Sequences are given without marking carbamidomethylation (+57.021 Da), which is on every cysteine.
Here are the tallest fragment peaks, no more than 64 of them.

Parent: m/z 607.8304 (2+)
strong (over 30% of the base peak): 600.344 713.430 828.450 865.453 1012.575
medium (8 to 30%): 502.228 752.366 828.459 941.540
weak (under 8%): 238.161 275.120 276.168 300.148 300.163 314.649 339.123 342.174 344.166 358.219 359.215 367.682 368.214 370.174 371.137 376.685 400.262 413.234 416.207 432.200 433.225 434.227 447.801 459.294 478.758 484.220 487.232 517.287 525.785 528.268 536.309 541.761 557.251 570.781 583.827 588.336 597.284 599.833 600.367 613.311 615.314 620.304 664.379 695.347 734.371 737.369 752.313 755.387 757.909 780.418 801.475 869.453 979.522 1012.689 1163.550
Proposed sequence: AMALDLPNITR (prob. 0.99)
Molecular formula: C52H91N15O16S
Calculated mass: 1213.6489 Da
Matched intensity: 46%
Bonds covered: 6 of 10
Protein's organism: Caulobacter vibrioides
Neutral mass: 1213.646 Da
Residues whose order the peaks leave open: A1-M2, P7-I9, T10-R11
Matched peaks: y2 = 276.17 | b5-H2O = 484.22 | b5 = 502.23 | y5 = 600.34 | b6 = 615.31 | y6 = 713.43 | y7 = 828.46 | y8 = 941.54 | y9 = 1012.58

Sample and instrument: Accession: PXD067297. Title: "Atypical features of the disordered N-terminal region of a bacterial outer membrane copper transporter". The origin of the sample is Caulobacter vibrioides NA1000. The sample: strain: NA1000; medium: PYE. The protease here was trypsin. What were the spectra measured on? timsTOF Pro.